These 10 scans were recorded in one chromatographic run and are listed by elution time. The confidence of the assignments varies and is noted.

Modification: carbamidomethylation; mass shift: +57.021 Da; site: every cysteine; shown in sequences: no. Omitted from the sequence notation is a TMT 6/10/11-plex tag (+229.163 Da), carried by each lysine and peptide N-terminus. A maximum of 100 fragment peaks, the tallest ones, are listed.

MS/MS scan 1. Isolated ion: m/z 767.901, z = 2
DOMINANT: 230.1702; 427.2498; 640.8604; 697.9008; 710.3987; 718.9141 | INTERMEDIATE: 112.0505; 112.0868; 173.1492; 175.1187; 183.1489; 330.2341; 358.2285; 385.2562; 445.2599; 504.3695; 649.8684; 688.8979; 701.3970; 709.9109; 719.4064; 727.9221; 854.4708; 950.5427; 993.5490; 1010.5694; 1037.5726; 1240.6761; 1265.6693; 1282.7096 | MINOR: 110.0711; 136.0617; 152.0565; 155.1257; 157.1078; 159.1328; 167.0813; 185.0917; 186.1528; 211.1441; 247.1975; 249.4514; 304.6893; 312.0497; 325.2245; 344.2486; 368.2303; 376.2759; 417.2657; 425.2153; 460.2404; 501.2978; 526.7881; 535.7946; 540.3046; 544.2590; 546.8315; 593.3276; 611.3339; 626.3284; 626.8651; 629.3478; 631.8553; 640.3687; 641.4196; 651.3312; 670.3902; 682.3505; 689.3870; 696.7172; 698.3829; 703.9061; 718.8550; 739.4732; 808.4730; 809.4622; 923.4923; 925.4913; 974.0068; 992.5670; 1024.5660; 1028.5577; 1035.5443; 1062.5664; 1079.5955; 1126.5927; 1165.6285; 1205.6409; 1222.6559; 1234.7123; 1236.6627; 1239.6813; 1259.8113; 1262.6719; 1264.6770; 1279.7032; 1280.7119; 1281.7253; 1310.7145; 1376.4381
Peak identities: 112.0868 is Imm-R-NH3 | 157.1078 is y1-H2O+ | 175.1187 is y1+ | 230.1702 is cleaved tag | 330.2341 is a1+ | 358.2285 is b1+ | 368.2303 is y3-NH3+ | 385.2562 is y3+ | 427.2498 is b2-H3PO4+ | 526.7881 is b8-H3PO4++ | 540.3046 is y10-H3PO4++ | 611.3339 is b4-H3PO4+ | 626.3284 is PSPSTR internal | 631.8553 is b10-H3PO4++ | 718.9141 is precursor-H3PO4++ | 808.4730 is y7-H2O+ | 809.4622 is y7-NH3+ | 992.5670 is y9-H2O+ | 993.5490 is y9-NH3+ | 1010.5694 is y9+ | 1079.5955 is y10-H3PO4+
Call: QS(ph)PSPSTRPIR [0.45] / QSPS(ph)PSTRPIR [0.15]
Precursor neutral mass: 1533.787 Da

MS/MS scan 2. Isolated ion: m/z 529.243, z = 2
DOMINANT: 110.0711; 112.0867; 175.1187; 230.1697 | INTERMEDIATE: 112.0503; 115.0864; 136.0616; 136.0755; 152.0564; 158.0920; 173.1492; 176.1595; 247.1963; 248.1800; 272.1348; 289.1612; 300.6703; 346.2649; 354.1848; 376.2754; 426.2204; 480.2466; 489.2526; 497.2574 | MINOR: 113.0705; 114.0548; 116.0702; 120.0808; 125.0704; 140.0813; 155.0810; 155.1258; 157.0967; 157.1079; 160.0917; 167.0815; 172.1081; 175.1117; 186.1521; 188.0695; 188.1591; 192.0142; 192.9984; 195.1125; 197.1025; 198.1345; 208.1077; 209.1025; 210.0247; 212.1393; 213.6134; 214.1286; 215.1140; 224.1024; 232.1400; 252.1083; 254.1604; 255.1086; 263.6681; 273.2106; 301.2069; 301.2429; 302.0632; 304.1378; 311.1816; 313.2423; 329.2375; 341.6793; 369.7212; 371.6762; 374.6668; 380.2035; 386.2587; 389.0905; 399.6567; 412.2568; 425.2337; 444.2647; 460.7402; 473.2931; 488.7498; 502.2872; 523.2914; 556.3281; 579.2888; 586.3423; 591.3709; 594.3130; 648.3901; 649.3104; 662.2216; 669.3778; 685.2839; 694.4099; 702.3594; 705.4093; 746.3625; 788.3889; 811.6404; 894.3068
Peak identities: none
Call: no reliable match
Precursor neutral mass: 1056.471 Da

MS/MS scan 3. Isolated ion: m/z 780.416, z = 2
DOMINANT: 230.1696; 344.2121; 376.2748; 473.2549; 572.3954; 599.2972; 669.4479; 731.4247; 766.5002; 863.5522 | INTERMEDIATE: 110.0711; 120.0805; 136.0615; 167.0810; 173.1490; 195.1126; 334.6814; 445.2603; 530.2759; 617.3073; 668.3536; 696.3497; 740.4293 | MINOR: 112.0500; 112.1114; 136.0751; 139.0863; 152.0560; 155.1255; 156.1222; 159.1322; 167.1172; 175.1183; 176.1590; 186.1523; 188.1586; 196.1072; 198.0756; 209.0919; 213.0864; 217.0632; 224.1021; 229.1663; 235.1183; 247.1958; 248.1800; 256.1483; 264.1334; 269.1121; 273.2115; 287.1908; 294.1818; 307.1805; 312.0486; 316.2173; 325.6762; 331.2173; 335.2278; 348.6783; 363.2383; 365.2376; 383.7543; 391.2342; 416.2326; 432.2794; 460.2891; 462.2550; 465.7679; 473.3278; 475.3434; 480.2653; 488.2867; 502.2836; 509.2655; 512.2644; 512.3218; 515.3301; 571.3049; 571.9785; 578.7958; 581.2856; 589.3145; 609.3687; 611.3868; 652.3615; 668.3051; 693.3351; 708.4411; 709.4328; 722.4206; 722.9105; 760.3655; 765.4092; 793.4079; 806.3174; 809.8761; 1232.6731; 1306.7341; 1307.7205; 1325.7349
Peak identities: none
Call: unidentified
Precursor neutral mass: 1558.817 Da

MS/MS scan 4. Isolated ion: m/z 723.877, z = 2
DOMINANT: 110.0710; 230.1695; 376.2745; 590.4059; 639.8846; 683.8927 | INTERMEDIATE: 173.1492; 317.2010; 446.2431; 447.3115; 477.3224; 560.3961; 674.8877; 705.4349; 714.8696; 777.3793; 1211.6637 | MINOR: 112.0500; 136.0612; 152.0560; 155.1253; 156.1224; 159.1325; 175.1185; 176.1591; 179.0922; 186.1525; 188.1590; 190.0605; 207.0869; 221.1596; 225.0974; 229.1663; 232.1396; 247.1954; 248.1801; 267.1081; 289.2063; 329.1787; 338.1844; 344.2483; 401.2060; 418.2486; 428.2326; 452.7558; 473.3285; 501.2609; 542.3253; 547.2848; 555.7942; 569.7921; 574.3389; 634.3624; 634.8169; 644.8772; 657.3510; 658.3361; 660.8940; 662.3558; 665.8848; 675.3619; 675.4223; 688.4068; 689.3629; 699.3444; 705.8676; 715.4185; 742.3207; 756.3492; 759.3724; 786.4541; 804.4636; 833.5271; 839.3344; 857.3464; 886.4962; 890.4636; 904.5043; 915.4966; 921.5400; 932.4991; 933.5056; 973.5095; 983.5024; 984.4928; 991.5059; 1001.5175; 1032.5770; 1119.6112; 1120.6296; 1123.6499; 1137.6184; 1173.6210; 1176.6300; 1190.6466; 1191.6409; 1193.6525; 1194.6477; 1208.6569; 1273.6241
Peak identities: 230.1695 is cleaved tag | 376.2745 is y1+ | 477.3224 is y2+ | 547.2848 is b2+ | 590.4059 is y3+ | 674.8877 is precursor-H3PO4++ | 714.8696 is precursor-H2O++ | 759.3724 is b4-H3PO4+ | 839.3344 is b4-H2O+ | 857.3464 is b4+
Call: WMT(ph)ELTK [0.40]
Precursor neutral mass: 1445.739 Da

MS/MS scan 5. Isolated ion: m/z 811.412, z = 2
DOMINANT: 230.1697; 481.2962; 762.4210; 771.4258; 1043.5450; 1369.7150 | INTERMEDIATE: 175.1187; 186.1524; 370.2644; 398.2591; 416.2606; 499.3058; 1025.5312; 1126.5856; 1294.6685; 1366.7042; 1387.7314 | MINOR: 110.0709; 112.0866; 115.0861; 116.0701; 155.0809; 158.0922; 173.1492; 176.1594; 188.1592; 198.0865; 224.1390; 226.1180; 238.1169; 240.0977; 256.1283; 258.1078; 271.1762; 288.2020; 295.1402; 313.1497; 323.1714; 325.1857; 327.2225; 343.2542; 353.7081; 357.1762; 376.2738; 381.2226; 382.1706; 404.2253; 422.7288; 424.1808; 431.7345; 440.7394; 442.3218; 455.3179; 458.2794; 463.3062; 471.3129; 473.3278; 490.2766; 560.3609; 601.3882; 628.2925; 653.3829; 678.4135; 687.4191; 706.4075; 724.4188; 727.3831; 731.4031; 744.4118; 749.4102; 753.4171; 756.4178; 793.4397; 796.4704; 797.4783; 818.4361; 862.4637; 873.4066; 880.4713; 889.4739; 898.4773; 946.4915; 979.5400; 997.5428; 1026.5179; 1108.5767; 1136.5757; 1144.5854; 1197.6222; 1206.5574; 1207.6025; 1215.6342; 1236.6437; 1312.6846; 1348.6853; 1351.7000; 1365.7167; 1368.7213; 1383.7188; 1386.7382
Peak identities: none
Call: no reliable match
Precursor neutral mass: 1620.809 Da

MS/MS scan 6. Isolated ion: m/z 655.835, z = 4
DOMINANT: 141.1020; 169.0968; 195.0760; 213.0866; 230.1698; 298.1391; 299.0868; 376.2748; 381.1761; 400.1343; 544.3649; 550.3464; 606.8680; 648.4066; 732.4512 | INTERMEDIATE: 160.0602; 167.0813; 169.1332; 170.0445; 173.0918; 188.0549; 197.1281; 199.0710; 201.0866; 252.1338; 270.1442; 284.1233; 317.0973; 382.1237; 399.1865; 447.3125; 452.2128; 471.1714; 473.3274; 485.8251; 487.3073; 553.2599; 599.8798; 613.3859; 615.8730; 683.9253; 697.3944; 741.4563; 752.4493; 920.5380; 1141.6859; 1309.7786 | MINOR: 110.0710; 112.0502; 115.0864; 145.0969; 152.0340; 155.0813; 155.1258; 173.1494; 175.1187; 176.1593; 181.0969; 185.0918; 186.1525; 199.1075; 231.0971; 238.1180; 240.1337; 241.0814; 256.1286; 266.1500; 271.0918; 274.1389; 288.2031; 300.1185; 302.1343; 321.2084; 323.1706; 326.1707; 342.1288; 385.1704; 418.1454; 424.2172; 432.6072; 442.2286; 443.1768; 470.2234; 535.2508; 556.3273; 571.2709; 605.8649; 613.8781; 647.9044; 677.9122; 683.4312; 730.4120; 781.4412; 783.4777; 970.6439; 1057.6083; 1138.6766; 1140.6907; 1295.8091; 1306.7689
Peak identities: none
Call: not identified
Precursor neutral mass: 2619.311 Da

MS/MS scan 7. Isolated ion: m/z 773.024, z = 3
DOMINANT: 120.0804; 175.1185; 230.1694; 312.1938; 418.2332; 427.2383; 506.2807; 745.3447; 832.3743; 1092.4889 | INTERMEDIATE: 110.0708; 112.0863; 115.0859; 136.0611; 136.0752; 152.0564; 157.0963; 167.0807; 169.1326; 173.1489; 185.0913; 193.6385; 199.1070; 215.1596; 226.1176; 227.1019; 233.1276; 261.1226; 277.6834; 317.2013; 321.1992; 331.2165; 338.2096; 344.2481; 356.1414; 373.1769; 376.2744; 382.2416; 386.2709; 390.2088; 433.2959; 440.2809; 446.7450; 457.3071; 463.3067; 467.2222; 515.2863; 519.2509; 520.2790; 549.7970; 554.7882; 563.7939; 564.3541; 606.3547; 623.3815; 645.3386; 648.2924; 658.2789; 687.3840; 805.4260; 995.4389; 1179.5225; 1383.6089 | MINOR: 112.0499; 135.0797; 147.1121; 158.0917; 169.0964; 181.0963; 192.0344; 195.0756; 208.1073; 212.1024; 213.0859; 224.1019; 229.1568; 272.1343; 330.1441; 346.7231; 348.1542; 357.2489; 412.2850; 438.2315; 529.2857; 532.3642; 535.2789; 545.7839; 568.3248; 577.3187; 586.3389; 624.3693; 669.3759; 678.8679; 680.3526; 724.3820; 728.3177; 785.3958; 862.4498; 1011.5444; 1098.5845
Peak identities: none
Call: not identified
Precursor neutral mass: 2316.050 Da

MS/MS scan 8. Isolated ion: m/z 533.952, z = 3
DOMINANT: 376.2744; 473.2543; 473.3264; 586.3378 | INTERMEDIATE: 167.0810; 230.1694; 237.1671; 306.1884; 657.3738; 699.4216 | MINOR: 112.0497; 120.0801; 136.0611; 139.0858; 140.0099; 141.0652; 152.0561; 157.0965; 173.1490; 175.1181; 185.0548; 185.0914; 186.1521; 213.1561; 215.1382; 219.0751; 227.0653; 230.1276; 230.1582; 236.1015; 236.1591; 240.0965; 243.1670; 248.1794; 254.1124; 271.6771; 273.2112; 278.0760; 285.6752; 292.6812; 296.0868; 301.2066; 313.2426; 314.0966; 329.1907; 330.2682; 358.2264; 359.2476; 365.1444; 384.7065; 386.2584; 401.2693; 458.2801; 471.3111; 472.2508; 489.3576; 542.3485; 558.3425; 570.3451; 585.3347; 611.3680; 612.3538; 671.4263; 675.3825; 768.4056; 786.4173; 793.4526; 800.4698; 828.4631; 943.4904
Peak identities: none
Call: unassigned
Precursor neutral mass: 1598.834 Da

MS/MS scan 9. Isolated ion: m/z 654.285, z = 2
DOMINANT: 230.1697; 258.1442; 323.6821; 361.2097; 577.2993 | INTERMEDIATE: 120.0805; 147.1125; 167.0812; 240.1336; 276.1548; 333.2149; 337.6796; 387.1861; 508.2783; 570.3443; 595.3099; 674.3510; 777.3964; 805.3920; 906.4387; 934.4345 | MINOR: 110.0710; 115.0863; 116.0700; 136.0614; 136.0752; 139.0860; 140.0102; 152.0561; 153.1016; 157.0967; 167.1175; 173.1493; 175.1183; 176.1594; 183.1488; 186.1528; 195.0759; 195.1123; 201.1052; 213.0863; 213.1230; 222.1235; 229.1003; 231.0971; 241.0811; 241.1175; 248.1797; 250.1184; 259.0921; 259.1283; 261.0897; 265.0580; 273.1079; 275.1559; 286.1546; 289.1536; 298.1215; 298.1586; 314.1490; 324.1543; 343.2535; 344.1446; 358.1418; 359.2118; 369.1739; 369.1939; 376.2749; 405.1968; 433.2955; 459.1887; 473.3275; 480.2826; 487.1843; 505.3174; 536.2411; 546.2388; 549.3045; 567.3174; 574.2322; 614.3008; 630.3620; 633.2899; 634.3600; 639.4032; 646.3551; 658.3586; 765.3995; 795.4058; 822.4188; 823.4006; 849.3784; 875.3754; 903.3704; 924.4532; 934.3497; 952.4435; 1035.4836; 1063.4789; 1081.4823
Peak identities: 120.0805 is Imm-F | 175.1183 is y1+ | 230.1697 is cleaved tag | 333.2149 is a1+ | 361.2097 is b1+ | 480.2826 is a2+ | 508.2783 is b2+ | 577.2993 is b3-H3PO4+ | 633.2899 is y5+ | 849.3784 is y7-H3PO4+ | 934.4345 is b6-H3PO4+ | 1035.4836 is b7-H3PO4+
Call: MFS(ph)QNDTR [0.20] / MFSQNDT(ph)R [0.10]
Precursor neutral mass: 1306.555 Da

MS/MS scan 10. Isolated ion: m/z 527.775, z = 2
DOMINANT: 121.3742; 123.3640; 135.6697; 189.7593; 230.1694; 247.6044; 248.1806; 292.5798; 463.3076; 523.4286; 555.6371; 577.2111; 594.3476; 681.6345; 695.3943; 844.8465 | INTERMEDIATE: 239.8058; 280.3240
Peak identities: none
Call: none found
Precursor neutral mass: 1053.535 Da

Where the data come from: Organism of origin: Homo sapiens. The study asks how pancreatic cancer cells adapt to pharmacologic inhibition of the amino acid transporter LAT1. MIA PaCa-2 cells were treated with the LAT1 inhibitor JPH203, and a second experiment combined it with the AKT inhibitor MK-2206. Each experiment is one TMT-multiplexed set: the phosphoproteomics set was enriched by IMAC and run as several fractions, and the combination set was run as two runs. Proteins were digested with trypsin. Instrument of acquisition: Q Exactive.